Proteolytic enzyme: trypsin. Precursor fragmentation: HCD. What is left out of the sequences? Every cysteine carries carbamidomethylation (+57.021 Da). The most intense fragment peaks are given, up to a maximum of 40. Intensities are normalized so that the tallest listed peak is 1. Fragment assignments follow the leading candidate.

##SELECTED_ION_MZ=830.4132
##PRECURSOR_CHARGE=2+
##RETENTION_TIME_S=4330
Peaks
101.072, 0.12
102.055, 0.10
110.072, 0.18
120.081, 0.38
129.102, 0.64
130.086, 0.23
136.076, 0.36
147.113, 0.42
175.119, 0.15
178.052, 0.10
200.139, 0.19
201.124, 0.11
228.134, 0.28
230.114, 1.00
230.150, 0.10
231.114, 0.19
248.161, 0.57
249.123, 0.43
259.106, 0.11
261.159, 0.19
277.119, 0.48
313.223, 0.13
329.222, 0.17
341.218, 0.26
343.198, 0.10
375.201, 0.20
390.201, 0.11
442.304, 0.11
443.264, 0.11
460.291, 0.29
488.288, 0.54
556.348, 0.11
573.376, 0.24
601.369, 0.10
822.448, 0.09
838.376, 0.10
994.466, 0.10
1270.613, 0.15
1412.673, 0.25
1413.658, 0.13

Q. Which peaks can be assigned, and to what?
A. a1 (102.055) | immonium F (120.081) | y1-H2O (129.102) | y1-NH3 (130.086) | immonium Y (136.076) | y1 (147.113) | y2-H2O (230.150) | y2 (248.161) | a2 (249.123) | b2-H2O (259.106) | internal-FI (261.159) | b2 (277.119) | b3 (390.201) | b6 (822.448) | y7 (838.376) | y8 (994.466) | y10 (1270.613) | b11 (1412.673)

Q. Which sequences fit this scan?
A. EFIYLRPFACDTK, 99%

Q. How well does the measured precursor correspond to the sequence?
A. The mass error is -0.5 ppm, as the calculated m/z is 830.4136.

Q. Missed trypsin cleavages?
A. It has none.

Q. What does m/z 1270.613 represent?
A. The ion observed at m/z 1270.613 is y10. It represents the last 10 residues (YLRPFACDTK), charge 1+.